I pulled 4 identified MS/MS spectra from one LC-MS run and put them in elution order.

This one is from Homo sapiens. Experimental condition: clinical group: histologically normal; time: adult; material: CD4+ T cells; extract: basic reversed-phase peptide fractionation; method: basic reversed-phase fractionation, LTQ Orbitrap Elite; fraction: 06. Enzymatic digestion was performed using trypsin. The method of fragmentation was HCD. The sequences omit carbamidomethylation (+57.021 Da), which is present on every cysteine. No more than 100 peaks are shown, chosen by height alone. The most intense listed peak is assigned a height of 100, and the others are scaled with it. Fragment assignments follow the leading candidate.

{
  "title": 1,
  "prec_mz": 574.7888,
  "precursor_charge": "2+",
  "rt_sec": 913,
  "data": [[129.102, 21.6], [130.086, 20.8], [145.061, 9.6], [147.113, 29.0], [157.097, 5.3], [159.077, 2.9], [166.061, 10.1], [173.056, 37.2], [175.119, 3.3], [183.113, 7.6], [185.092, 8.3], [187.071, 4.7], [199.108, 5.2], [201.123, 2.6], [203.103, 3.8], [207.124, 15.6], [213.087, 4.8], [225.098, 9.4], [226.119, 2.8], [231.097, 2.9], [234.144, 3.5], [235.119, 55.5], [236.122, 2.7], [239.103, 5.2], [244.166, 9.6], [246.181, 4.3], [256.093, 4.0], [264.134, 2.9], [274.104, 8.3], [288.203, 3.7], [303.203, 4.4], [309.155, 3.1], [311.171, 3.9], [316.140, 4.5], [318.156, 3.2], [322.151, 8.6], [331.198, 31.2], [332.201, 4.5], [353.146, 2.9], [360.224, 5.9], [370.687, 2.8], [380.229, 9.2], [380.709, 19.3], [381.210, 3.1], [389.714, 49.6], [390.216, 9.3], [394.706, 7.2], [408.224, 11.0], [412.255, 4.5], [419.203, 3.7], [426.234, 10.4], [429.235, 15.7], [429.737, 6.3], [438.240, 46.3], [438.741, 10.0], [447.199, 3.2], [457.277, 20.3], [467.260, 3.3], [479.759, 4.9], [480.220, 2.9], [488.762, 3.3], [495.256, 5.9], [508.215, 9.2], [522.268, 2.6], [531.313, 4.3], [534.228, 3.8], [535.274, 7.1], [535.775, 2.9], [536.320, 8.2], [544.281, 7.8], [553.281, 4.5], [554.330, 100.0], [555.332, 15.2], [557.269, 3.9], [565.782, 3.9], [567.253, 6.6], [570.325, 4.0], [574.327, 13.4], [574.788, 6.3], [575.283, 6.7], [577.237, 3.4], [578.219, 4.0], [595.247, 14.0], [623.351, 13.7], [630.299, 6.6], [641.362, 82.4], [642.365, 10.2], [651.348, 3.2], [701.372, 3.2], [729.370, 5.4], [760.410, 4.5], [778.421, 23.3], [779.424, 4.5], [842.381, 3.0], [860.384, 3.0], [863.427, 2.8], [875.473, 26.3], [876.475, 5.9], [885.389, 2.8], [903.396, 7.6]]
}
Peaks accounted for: 554.33: y6, 641.36: y7, 235.12: PH internal, 389.71: y8^2, 438.24: y9^2, 173.06: b1, 147.11: y1, 875.47: y9, 778.42: y8, 129.10: y1-18, 130.09: y1-17, 457.28: y5, 380.71: y8-18^2, 429.24: y9-18^2, 207.12: PH-28 internal, 555.33: y6+i, 595.25: b5, 623.35: y7-18, 408.22: PPGGV internal, 642.37: y7+i, 438.74: y9^2+i, 145.06: a1, 225.10: HS internal, 390.22: y8^2+i, 508.22: b4, 322.15: PHS internal, 274.10: b2, 185.09: SP internal, 903.40: b9, 567.25: a5, 429.74: y9-18^2+i, 574.79: prec^2, 876.48: y9+i, 360.22: y4, 157.10: GV internal, 199.11: TP internal, 479.76: y10-18^2, 760.41: y8-18, 779.42: y8+i, 303.20: y3, 246.18: y2, 256.09: b2-18, 311.17: PGGV internal, 565.78: prec-18^2, 419.20: PHSP internal, 577.24: b5-18, 488.76: y10^2, 309.16: PPGG internal, 381.21: y8-18^2+i, 353.15: b3-18, 480.22: a4, 885.39: b9-18, 236.12: PH internal+i
Ranked matches:
1. [Carbamyl]-ETPHSPPGGVK, probability 99%

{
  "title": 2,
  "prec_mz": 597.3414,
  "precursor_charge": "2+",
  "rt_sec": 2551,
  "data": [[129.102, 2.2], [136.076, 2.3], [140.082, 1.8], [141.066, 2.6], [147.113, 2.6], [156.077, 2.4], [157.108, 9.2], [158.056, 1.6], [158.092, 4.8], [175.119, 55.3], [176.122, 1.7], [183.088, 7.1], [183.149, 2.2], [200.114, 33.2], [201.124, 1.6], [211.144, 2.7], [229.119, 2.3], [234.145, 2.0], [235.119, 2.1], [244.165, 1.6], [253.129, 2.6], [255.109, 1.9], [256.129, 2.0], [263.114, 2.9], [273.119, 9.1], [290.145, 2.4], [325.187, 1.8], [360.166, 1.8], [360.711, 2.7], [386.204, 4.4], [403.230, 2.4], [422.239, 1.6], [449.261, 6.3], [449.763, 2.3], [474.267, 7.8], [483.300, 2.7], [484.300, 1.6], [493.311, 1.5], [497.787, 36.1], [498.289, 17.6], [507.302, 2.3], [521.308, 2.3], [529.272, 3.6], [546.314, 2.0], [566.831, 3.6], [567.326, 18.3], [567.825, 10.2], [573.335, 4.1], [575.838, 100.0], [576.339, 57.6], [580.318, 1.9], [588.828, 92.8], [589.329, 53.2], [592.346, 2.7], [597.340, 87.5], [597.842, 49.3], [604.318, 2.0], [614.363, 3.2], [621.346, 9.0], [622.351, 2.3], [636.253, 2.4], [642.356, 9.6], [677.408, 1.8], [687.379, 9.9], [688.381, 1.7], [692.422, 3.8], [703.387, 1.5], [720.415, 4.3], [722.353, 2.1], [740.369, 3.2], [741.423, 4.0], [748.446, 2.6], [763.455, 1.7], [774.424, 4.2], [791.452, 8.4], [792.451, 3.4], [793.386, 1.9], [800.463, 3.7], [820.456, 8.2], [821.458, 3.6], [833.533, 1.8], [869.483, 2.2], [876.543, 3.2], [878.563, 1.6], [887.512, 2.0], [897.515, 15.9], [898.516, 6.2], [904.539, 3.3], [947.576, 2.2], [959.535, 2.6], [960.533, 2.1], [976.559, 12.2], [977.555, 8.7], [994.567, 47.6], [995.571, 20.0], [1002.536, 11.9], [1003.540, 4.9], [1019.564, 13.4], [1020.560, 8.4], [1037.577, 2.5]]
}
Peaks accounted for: 588.83: prec-17^2, 597.34: prec^2, 175.12: y1, 589.33: prec-17^2+i, 597.84: prec^2+i, 994.57: y9, 497.79: y9^2, 200.11: b1, 995.57: y9+i, 498.29: y9^2+i, 897.52: y8, 1019.56: b9, 976.56: y9-18, 1002.54: b9-17, 687.38: y6, 157.11: y1-18, 273.12: y2-17, 621.35: b5, 977.56: y9-18+i, 1020.56: b9+i, 791.45: b7, 474.27: y4, 449.26: y8^2, 898.52: y8+i, 1003.54: b9-17+i, 158.09: y1-17, 386.20: y3-17, 720.42: b6, 774.42: b7-17, 573.34: y5, 692.42: a6, 800.46: y7, 792.45: b7+i, 904.54: b8, 876.54: a8, 211.14: PI internal, 360.71: b6^2, 592.35: PPINVA internal, 290.15: y2, 403.23: y3, 521.31: PPINV internal, 449.76: y8^2+i, 507.30: b4, 229.12: ID internal, 622.35: b5+i, 183.15: PI-28 internal, 887.51: b8-17, 604.32: b5-17, 325.19: PIN internal, 688.38: y6+i, 763.46: a7, 176.12: y1+i, 422.24: PPIN internal, 201.12: ID-28 internal, 703.39: b6-17
Ranked matches:
1. [Carbamyl]-RPPINVAIDR, probability 99%

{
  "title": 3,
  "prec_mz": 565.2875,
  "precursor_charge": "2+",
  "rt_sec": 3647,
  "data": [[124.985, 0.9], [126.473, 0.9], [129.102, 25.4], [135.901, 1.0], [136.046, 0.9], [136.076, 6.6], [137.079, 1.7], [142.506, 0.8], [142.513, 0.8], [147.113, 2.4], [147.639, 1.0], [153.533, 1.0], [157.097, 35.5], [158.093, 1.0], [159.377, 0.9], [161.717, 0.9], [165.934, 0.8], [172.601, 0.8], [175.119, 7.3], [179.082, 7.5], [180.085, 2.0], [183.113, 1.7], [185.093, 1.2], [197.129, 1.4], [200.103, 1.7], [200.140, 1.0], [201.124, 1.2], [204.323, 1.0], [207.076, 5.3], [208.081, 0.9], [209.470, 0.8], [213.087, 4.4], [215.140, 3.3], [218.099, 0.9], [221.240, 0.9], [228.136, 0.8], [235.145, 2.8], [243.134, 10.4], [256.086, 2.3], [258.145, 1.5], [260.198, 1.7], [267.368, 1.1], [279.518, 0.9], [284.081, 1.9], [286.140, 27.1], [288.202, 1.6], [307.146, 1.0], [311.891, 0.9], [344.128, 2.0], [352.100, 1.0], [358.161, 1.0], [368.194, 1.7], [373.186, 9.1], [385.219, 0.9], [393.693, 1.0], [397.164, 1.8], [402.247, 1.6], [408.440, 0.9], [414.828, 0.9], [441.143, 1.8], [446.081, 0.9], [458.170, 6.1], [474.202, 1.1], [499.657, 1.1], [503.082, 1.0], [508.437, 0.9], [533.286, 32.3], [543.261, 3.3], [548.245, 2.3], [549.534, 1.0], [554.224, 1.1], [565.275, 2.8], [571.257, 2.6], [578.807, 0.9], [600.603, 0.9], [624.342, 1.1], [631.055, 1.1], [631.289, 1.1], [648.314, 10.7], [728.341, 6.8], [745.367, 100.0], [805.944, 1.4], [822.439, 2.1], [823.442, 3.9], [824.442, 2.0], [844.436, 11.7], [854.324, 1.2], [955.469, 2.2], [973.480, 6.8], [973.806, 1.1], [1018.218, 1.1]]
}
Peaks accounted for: 745.37: y6, 157.10: b1, 533.29: y4, 286.14: b2, 129.10: a1, 844.44: y7, 648.31: y5, 373.19: y6^2, 175.12: y1, 973.48: y8, 458.17: PDMN internal, 213.09: PD internal, 571.26: PDMNI internal, 344.13: PDM internal, 288.20: y2, 402.25: y3, 258.15: a2, 197.13: VP internal, 185.09: PD-28 internal, 631.29: y5-17, 474.20: DMNI internal, 200.14: NI-28 internal, 158.09: y1-17, 385.22: y3-17, 228.14: NI internal
Ranked matches:
1. [Carbamyl]-LEVPDMNIR, probability 99%

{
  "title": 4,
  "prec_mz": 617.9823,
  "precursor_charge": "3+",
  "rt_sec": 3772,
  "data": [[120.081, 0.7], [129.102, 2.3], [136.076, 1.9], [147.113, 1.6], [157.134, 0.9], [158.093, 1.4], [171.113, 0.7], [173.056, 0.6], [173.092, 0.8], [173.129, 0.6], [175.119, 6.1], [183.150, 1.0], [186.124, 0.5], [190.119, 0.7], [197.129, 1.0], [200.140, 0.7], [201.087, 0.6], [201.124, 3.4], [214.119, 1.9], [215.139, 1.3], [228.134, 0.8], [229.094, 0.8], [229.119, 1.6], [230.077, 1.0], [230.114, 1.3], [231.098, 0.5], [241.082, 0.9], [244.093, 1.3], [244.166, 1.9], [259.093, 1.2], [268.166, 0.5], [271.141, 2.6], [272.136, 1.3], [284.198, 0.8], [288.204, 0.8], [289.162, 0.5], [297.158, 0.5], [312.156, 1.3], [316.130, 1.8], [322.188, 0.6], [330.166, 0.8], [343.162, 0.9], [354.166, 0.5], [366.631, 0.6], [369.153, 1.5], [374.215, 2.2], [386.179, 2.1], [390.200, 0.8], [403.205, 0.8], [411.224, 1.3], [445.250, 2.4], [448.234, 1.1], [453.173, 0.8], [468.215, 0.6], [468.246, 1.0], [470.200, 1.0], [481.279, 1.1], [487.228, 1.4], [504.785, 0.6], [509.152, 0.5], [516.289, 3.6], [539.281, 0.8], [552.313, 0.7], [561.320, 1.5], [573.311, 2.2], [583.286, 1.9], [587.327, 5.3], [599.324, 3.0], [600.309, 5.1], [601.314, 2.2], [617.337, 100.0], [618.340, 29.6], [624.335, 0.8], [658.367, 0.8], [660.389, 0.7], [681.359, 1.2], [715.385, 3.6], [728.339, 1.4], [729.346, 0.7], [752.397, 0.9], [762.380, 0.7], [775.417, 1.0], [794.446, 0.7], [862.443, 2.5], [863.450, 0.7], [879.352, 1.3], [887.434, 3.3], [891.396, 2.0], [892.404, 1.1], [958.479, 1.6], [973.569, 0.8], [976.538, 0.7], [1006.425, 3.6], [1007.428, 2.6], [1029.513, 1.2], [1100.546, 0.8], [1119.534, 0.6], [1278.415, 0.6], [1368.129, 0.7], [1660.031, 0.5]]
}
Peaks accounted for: 175.12: y1, 587.33: y7, 516.29: y6, 715.39: y9, 887.43: y11, 271.14: b3, 445.25: y5, 374.22: y4, 214.12: b2, 958.48: y12, 158.09: y1-17, 244.09: AGD internal, 411.22: PLAE internal, 681.36: b7, 1029.51: y13, 481.28: b5, 230.08: GDG internal, 752.40: b8, 343.16: AEAA internal, 1100.55: y14, 658.37: y8, 552.31: b6, 1119.53: b13-18, 186.12: a2, 268.17: LGP internal
Ranked matches:
1. [Carbamyl]-GLGPLAEAAAAGDGAAAAGAAR, probability 99%